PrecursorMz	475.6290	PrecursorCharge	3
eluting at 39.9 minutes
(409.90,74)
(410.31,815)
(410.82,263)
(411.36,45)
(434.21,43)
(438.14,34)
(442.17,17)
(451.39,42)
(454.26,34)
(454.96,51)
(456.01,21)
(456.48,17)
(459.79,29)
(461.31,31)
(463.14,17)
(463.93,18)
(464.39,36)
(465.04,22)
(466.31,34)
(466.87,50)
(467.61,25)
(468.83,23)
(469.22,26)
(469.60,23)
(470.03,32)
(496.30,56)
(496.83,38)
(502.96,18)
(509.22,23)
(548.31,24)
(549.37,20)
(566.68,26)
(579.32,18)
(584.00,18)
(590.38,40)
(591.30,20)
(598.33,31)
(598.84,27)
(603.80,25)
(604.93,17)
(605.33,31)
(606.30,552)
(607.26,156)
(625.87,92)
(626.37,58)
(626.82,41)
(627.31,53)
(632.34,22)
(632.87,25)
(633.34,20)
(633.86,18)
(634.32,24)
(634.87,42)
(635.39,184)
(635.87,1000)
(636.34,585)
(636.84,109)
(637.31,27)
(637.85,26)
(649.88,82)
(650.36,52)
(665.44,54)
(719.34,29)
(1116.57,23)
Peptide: (tmtpro)-EDGLVK(tmtpro)R, 99%
Molecular formula: C50[13C]14H111N13[15N]4O18
Calculated mass: 1423.8644 Da
Intensity explained: 29%
Bond coverage: 4 of 6
Neutral mass: 1423.865 Da
Order taken from the database: D2-G3, V5-K6
Labelled peaks: 410.31 y4++, 434.21 b1, 496.30 y6++, 606.30 b3, 625.87 b6++, 719.34 b4

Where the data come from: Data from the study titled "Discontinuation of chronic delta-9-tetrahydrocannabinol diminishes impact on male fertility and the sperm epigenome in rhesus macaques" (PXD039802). The sample comes from Macaca mulatta. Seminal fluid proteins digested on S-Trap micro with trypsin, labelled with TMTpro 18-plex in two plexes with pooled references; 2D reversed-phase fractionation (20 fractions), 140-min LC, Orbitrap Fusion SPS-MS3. The sample: run type: fraction series; material: seminal fluid; mixed conditions: pre-THC, moderate THC, heavy THC and post-discontinuation samples plus pooled reference. Proteolytic enzyme: trypsin. Instrument | Orbitrap Fusion. MS2 resolution: low (0.5 m/z tolerance).